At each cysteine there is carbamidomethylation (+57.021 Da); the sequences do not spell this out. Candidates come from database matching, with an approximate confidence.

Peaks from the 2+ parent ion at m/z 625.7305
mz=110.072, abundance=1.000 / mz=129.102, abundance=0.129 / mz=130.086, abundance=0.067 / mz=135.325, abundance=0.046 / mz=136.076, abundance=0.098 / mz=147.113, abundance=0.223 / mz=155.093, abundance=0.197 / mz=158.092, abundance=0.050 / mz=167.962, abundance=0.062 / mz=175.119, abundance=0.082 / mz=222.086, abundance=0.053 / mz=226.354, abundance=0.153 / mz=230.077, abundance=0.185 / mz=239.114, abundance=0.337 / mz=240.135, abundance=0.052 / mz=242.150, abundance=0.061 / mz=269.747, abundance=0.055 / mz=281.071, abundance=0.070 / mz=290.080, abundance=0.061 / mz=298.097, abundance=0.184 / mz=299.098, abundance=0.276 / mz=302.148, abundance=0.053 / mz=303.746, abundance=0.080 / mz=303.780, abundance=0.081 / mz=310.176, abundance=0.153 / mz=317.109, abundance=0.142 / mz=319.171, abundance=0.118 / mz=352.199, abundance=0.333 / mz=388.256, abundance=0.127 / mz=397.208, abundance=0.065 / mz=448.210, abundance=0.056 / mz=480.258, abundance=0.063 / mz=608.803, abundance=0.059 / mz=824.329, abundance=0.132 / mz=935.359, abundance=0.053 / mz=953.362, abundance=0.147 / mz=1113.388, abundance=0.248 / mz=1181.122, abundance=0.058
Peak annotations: 175.119 (y1) | 319.171 (y3) | 448.210 (y4) | 824.329 (y7) | 953.362 (y8) | 1113.388 (y9) | 298.097 (b2) | 158.092 (y1-NH3) | 302.148 (y3-NH3) | 935.359 (y8-H2O) | 110.072 (immonium H)
Hits:
- HCECSEEGSR, 0.99
Modified residues: only the fixed ones; Chemical formula: C45H71N17O21S2; Mass error: +1.0 ppm; Intensity explained: 39%; Protein: Cullin-associated NEDD8-dissociated protein 1 (Cand1, Q9VKY2); Position in protein: 955-964; Species: Drosophila melanogaster; Observed mass: 1249.446 Da; Order not shown by the fragments: C4-E6, G8-S9

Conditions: The sample is from Drosophila melanogaster. Sample details: extract: affinity pull-down. The proteins underwent trypsin digestion. Spectra from Q Exactive, fragmentation method HCD.